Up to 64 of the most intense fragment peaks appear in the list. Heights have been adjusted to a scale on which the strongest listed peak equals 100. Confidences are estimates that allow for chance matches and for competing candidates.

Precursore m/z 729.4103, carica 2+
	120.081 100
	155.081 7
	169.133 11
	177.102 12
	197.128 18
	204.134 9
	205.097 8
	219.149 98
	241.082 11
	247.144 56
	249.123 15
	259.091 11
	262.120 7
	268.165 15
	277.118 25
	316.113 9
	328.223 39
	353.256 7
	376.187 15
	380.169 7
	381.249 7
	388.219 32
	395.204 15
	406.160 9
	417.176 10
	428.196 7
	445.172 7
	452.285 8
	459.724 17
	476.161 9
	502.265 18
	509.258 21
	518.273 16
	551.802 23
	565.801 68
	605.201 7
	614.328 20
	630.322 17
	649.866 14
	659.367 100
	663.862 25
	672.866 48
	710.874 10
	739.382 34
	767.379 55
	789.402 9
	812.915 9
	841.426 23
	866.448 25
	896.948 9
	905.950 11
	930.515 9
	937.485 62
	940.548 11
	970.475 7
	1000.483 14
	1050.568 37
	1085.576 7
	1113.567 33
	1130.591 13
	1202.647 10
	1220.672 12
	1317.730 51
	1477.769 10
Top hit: VRFDRDEVIPVI
Estimated probability: 99%
Modified residues: none | Monoisotopic mass: 1456.8038 Da | Error: +1.5 ppm | Explained intensity: 29% | Backbone bonds with an ion: 8 of 11 | From protein: Nitroreductase (Amuc_1440, B2UKY9) | Taxon: Akkermansia muciniphila | Stretches of unproven order: V1-R2, F3-D4, R5-D6
Peak labels:
120.081 immonium F
328.223 y3
395.204 b6²⁺
459.724 b7²⁺
509.258 b8²⁺
518.273 b4
565.801 b9²⁺
614.328 b10²⁺
663.862 b11²⁺
789.402 b6
940.548 y8
1000.483 b8-NH3
1113.567 b9-NH3
1130.591 b9
1202.647 y10
Probable co-eluting peptide: VFEEGFGCPGLIAVHQNPSGK (3+), giving y2 204.134, b2 247.144, b3 376.187, y4 388.219, y5 502.265, y6 630.322, y7 767.379, y8 866.448, y9 937.485, y10 1050.568, y12 1220.672, y13 1317.730, y15 1477.769

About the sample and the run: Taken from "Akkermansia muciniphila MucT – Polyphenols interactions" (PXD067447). The sample was obtained from Akkermansia muciniphila ATCC BAA-835. Sample details: strain: MucT (ATCC BAA-835); material: cells; medium: basal medium; treatment: vehicle control; time: 12 h. Digestion of the proteins employed trypsin. The measurements used Orbitrap Exploris 480 as the mass spectrometer and HCD for fragmentation.